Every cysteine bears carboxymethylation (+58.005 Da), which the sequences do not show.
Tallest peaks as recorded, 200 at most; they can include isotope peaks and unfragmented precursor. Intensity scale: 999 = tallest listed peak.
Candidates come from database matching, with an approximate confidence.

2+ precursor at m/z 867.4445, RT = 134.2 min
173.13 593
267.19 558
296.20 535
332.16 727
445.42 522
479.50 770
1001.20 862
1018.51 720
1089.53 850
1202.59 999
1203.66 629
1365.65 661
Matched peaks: 1202.59: y_10, 1089.53: b_10, 1018.51: b_9
Candidate: VYVAVLEDEAREQGR (0.60); else SIPAYLAETLYYAMK (0.05)
More than one sequence is compatible with the scan.
Neutral mass: 1732.874 Da

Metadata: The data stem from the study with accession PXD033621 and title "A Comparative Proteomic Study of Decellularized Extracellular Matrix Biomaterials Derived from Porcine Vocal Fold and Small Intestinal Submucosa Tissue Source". Sample origin: Sus scrofa. Recorded for this sample: material: vocal fold; treatment: native (not decellularized). Digestion was done with trypsin. MS used: Orbitrap Fusion.